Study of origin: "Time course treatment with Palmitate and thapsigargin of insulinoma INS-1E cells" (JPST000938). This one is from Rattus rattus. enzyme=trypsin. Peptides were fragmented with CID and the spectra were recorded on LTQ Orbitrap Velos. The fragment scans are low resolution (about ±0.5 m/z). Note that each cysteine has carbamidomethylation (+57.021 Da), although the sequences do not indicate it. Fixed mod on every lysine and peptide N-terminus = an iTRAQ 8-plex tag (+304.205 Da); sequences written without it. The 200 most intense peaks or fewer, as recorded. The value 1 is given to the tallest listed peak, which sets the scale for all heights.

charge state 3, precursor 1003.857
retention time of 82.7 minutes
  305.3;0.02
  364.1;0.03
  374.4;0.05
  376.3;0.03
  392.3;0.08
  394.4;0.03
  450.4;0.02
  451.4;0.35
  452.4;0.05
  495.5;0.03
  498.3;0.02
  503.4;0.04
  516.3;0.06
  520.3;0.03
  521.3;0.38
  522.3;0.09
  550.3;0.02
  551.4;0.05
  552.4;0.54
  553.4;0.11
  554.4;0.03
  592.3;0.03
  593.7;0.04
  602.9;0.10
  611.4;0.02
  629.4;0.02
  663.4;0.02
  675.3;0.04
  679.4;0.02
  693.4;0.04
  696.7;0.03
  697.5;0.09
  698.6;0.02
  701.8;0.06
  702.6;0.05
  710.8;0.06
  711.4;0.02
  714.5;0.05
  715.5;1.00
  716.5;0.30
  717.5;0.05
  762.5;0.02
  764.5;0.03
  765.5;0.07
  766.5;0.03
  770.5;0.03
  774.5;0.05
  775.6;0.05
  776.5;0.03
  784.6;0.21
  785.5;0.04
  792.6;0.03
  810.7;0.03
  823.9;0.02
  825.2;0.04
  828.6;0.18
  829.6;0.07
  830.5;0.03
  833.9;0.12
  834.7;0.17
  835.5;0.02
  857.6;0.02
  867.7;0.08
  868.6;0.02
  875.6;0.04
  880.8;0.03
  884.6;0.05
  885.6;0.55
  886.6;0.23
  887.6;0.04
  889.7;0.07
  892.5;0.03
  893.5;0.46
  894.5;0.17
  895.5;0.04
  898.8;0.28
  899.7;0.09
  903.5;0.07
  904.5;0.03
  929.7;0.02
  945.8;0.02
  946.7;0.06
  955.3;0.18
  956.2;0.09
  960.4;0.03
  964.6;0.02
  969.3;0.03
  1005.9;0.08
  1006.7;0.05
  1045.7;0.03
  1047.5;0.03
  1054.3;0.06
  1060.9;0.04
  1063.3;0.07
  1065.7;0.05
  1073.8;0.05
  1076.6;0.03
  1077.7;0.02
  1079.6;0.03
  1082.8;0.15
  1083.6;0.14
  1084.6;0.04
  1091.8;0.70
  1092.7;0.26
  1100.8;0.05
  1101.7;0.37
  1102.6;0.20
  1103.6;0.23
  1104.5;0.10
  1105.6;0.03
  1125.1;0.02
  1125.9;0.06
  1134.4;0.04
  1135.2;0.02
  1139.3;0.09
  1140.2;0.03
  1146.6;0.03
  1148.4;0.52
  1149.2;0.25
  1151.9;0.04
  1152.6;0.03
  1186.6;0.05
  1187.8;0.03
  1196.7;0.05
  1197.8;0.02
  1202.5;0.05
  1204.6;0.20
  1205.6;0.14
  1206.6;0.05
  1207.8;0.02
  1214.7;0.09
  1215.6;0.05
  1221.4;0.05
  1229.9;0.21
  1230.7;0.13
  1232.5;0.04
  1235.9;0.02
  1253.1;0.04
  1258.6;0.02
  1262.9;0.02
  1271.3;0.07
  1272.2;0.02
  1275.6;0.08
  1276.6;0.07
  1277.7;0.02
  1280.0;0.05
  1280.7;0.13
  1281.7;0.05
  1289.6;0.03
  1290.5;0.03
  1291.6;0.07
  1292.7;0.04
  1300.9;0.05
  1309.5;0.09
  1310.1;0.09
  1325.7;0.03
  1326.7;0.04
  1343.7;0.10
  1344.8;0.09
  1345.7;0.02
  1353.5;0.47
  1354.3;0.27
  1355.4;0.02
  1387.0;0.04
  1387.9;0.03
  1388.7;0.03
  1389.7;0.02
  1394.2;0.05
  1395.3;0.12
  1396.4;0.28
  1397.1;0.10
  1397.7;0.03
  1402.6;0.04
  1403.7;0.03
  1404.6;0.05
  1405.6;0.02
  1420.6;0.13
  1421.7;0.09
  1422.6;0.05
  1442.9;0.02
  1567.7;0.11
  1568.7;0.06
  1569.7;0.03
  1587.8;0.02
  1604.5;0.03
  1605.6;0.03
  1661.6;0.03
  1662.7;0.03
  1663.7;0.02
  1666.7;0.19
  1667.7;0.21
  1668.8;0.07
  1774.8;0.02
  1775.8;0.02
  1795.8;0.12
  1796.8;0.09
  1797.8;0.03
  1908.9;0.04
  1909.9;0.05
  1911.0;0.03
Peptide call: SEPM(+15.99)QPLTSEFVELTDGLYTK (confidence 0.99)
Mods: oxidation on M4
Monoisotopic mass: 3008.5514 Da
Backbone bonds with an ion: 16 of 20
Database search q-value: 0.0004
Observed mass: 3008.549 Da
Ions assigned: 451.4 (y1) | 552.4 (y2) | 715.5 (y3) | 828.6 (y4) | 885.6 (y5) | 1101.7 (y7) | 1214.7 (y8) | 1343.7 (y9) | 1442.9 (y10) | 903.5 (y13(2+)) | 1310.1 (y20(2+)) | 392.3 (b1) | 521.3 (b2) | 765.5 (b4) | 893.5 (b5) | 1103.6 (b7) | 1204.6 (b8) | 602.9 (b8(2+)) | 1420.6 (b10) | 1567.7 (b11) | 784.6 (b11(2+)) | 1666.7 (b12) | 833.9 (b12(2+)) | 1795.8 (b13) | 898.8 (b13(2+)) | 1908.9 (b14) | 955.3 (b14(2+)) | 1091.8 (b17(2+)) | 1148.4 (b18(2+)) | 1229.9 (b19(2+)) | 697.5 (y3-18) | 503.4 (b2-18) | 1186.6 (b8-18) | 1082.8 (b17-18(2+)) | 1139.3 (b18-18(2+)) | 452.4 (y1 13C) | 522.3 (b2 13C) | 553.4 (y2 13C) | 698.6 (y3-18 13C) | 716.5 (y3 13C) | 766.5 (b4 13C) | 829.6 (y4 13C) | 886.6 (y5 13C) | 894.5 (b5 13C) | 1102.6 (y7 13C) | 1104.5 (b7 13C) | 1187.8 (b8-18 13C) | 1205.6 (b8 13C) | 1215.6 (y8 13C) | 1344.8 (y9 13C) | 1421.7 (b10 13C) | 1568.7 (b11 13C) | 1667.7 (b12 13C) | 1796.8 (b13 13C) | 1909.9 (b14 13C)